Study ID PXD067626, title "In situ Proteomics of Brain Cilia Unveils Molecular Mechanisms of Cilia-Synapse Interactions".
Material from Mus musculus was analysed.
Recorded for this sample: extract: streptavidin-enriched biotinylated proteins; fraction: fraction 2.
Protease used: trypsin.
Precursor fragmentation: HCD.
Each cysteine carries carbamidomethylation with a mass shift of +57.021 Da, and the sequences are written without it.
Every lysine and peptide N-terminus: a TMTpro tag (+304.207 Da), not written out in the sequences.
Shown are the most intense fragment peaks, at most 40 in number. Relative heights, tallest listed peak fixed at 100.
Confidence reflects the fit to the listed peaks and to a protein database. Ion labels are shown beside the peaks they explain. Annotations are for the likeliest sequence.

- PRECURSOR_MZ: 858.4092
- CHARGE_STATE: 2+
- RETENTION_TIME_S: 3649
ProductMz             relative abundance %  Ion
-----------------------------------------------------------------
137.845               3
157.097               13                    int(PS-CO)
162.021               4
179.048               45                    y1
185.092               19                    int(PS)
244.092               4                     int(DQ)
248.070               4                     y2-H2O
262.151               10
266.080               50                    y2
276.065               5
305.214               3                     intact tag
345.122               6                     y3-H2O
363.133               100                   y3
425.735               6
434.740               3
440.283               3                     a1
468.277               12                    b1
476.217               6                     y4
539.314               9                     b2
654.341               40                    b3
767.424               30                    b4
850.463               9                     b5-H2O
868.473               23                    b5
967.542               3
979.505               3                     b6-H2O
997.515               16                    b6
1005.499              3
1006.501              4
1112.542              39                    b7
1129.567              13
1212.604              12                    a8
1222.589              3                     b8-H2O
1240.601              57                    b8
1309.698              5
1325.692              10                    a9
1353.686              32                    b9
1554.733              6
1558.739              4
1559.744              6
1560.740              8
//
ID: YADLTEDQLPSC
ID confidence: almost certain
Modifications: only the fixed ones; Elemental formula: C67[13C]7H115N15[15N]2O27S; Calculated mass: 1714.8045 Da; Error: -0.4 ppm; Share of listed intensity explained: 87%; Order not shown by the fragments: none